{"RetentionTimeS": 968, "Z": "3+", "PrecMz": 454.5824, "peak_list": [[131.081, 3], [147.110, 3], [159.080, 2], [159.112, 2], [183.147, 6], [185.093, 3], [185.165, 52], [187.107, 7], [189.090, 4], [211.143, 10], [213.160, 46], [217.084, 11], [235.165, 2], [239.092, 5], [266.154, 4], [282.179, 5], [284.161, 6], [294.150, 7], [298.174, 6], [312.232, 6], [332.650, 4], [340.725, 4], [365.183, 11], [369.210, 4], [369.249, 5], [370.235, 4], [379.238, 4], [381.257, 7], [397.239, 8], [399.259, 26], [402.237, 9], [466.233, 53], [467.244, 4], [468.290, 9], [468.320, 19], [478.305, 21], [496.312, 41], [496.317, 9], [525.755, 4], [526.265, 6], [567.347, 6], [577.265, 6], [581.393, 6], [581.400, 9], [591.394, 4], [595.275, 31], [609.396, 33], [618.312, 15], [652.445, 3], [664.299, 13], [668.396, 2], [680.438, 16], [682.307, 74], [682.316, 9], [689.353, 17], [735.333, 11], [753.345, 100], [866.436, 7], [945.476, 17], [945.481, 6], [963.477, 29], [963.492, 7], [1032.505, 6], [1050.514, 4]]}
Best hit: VIVSPIASETAM[+15.9949]K (firm)
Modified residues: oxidation on M12 | Molecular formula: C59H104N14O20S | Calculated mass: 1360.7272 Da | Precursor error: -1.3 ppm | Share of listed intensity explained: 82% | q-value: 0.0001 | Residues whose order the peaks leave open: V1-I2
Explained peaks: 147.11 [y1+] | 159.11 [internal VS-CO] | 183.15 [internal PI-CO] | 185.09 [internal SP] | 185.17 [a2+] | 187.11 [internal VS] | 211.14 [internal PI] | 213.16 [b2+] | 282.18 [internal PIA] | 284.16 [internal VSP] | 294.15 [y2+] | 298.17 [internal SPI] | 312.23 [b3+] | 332.65 [y6-H2O++] | 365.18 [y3+] | 399.26 [b4+] | 402.24 [y4-CH4SO+] | 466.23 [y4+] | 468.32 [a5+] | 478.31 [b5-H2O+] | 496.31 [b5+] | 525.76 [y10++] | 577.27 [y5-H2O+] | 581.40 [a6+] | 595.28 [y5+] | 609.40 [b6+] | 618.31 [y6-CH4SO+] | 664.30 [y6-H2O+] | 680.44 [b7+] | 682.31 [y6+] | 735.33 [y7-H2O+] | 753.35 [y7+] | 866.44 [y8+] | 945.48 [y9-H2O+] | 963.48 [y9+] | 1032.51 [y10-H2O+] | 1050.51 [y10+]

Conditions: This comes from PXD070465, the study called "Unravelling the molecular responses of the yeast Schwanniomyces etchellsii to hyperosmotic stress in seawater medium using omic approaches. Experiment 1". Sample details: organism: Schwanniomyces etchellsii; strain: CECT 11406; material: yeast cells. The proteins were cleaved with trypsin. Spectra from TripleTOF 6600+.